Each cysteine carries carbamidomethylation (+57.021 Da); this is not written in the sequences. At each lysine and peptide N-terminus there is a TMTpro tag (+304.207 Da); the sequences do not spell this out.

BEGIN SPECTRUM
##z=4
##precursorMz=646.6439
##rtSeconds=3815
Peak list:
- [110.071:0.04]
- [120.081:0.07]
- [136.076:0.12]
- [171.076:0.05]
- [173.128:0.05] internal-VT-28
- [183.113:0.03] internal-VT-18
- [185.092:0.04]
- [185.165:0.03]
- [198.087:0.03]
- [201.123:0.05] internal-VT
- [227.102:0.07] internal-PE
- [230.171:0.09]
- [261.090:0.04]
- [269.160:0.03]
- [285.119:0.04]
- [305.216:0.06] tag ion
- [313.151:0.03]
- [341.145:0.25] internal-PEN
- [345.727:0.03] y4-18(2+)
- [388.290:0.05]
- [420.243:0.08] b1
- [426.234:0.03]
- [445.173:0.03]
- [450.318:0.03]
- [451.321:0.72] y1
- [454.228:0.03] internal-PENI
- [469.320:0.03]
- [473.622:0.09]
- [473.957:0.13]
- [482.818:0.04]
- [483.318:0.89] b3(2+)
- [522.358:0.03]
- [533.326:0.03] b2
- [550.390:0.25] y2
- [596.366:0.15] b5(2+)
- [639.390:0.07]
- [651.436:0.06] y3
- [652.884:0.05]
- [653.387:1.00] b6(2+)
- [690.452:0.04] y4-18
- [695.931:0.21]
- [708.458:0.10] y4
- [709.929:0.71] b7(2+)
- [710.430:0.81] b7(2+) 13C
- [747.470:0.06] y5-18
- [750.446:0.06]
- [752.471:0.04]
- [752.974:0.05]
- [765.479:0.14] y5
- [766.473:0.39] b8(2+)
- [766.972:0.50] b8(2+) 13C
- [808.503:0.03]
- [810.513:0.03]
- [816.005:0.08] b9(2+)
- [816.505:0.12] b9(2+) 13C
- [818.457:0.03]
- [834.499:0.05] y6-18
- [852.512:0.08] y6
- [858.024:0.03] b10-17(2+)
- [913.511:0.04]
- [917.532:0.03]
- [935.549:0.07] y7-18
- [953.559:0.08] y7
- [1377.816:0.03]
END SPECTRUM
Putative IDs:
  DLKPENILVTSGGTVK: very strong
Modified residues: only the fixed ones | Molecular formula: C97[13C]21H202N22[15N]6O34 | Monoisotopic mass: 2582.5465 Da | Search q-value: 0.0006

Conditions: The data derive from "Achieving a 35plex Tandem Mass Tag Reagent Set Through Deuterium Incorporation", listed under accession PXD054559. In terms of species, the sample is from Homo sapiens. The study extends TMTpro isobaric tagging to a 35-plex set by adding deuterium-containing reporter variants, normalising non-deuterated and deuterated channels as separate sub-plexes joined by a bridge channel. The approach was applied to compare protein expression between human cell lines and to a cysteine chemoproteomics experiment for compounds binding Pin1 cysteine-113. The sample: material: cells. The enzyme used for digestion was trypsin. Fragmentation = HCD.